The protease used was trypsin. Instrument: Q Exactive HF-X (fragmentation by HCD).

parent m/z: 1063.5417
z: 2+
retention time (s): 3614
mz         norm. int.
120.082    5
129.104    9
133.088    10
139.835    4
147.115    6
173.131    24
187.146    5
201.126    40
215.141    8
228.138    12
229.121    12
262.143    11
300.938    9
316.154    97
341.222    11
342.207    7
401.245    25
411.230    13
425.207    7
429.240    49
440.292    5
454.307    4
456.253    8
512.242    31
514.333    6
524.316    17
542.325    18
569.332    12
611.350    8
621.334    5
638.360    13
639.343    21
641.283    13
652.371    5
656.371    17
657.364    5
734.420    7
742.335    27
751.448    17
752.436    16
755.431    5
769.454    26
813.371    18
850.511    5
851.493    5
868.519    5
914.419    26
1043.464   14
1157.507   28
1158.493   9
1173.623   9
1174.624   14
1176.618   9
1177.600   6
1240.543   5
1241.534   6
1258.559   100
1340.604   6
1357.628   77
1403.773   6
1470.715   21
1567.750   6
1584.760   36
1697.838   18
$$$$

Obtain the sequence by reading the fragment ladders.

For precursor m/z 1063.5417 and charge 2+: neutral mass 2125.069 Da.

With water plus a proton (19.018) as the starting point, the y ladder from the C-terminus reads:
y1 147.115: +128.097 = K
y2 262.143: +115.028 = D
y3 425.207: +163.064 = Y
y4 512.242: +87.035 = S
y5 641.283: +129.041 = E
y6 742.335: +101.052 = T
y7 813.371: +71.036 = A
y8 914.419: +101.048 = T
y9 1043.464: +129.045 = E
y10 1157.507: +114.043 = N
y11 1258.559: +101.052 = T
y12 1357.628: +99.069 = V
y13 1470.715: +113.087 = L/I
y14 1584.760: +114.045 = N
y15 1697.838: +113.078 = L/I
How far from the last y ion to MH+? 428.24 = a stretch that the mass alone does not identify

b-ion ladder, read starting at the N-terminus, from a single proton (1.007):
b2 201.126: +200.119 = possibly L/I + S, or T + V (order not shown)
b3 316.154: +115.028 = D
b4 429.240: +113.086 = L/I
b5 542.325: +113.085 = L/I
b6 656.371: +114.046 = N
b7 769.454: +113.083 = L/I
b8 868.519: +99.065 = V

The steps fix [200.119 Da]DLLNLVTNETATESYDK, where a mass stands for residues that they leave open. L stands for leucine or isoleucine, which have the same mass.

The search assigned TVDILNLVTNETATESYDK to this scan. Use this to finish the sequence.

The gap of 200.119 is TV, calculated 200.116.
The peptide's calculated mass is 2125.043 Da.

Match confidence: 99%
What each peak is:
ion	m/z
y1-H2O	129.104
y1	147.115
a2	173.131
b2	201.126
LN internal	228.138
DI internal	229.121
y2	262.143
b3	316.154
ILN internal	341.222
DIL internal	342.207
a4	401.245
b4-H2O	411.230
y3	425.207
b4	429.240
LNLV internal	440.292
ILNL internal	454.307
DILN internal	456.253
y4	512.242
a5	514.333
b5-H2O	524.316
b5	542.325
b6-H2O	638.360
b6-NH3	639.343
y5	641.283
b6	656.371
y6	742.335
b7-H2O	751.448
b7	769.454
y7	813.371
b8-H2O	850.511
b8-NH3	851.493
b8	868.519
y8	914.419
y9	1043.464
y10	1157.507
y11-H2O	1240.543
y11-NH3	1241.534
y11	1258.559
y12-NH3	1340.604
y12	1357.628
y13	1470.715
y14	1584.760
y15	1697.838